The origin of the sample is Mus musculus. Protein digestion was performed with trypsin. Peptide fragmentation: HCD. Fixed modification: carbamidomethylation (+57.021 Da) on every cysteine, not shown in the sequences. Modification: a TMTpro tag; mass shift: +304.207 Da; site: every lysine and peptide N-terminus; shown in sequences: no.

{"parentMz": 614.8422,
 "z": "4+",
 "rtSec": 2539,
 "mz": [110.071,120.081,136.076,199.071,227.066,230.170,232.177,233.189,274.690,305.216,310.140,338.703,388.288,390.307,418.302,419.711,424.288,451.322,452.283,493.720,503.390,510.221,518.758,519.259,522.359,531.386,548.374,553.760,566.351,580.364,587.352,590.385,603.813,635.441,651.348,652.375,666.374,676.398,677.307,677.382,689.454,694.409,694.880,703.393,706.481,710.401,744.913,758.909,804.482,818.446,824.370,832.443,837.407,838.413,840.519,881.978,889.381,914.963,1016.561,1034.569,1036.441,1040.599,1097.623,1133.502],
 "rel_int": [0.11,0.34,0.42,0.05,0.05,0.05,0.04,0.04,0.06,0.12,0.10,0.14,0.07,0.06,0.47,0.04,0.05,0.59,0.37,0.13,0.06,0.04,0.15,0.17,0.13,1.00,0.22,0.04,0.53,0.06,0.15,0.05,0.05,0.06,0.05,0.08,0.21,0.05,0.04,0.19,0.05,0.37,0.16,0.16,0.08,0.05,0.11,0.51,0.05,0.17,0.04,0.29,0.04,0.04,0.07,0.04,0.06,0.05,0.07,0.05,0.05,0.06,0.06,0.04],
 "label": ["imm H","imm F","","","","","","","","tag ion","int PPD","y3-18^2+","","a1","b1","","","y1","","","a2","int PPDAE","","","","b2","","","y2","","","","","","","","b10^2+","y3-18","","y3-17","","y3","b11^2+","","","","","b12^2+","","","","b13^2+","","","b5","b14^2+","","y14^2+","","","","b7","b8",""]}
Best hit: LLPPDAEGPHGQFVQDK
Assignment confidence: 0.99
PTMs: only the fixed ones
Calculated monoisotopic mass: 2455.3357 Da
Explained intensity: 60%
Neutral mass: 2455.340 Da
Specificity: one end was not made by the enzyme
Order taken from the database: P4-D5, A6-E7, P9-H10